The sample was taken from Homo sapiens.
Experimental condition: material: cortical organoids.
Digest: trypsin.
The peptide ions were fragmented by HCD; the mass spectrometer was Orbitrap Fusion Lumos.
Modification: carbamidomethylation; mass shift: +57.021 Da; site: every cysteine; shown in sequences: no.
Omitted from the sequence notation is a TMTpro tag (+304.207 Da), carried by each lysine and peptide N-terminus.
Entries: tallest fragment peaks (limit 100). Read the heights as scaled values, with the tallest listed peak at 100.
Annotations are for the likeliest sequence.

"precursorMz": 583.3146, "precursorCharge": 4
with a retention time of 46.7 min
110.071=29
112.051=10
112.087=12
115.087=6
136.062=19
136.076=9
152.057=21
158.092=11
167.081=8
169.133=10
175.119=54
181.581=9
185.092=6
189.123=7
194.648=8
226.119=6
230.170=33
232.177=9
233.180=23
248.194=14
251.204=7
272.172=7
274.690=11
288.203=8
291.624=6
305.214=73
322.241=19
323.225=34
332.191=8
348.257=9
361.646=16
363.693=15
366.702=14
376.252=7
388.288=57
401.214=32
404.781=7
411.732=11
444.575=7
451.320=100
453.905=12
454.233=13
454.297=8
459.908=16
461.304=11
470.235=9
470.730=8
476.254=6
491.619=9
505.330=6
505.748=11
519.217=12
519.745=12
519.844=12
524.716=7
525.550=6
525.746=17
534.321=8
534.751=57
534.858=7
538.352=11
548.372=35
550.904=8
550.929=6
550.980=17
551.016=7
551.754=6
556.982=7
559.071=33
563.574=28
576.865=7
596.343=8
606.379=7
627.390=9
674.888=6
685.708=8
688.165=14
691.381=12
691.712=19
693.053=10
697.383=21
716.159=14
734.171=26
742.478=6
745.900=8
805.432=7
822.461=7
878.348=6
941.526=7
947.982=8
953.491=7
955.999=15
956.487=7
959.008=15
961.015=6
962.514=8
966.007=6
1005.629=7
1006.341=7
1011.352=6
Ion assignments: 112.09 is imm. R-NH3 | 158.09 is y(1)-NH3+ | 175.12 is y(1)+ | 305.21 is whole tag | 401.21 is y(3)+ | 411.73 is y(7)-H3PO4++ | 470.24 is y(4)-H3PO4+ | 476.25 is y(8)-H3PO4++ | 505.33 is b(2)+ | 519.84 is b(4)++ | 576.87 is b(5)++ | 606.38 is b(3)+ | 822.46 is y(7)-H3PO4+
Putative IDs:
- ISTKNEEPVRS[+79.9663]PER [90%]
Elemental formula: C84[13C]14H167N24[15N]4O34P; Share of listed intensity explained: 17%; Bond coverage: 6 of 13; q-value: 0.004; Taxon: Homo sapiens; Precursor neutral mass: 2329.229 Da; Residues the ladder does not order: I1-S2, E6-S11, P12-E13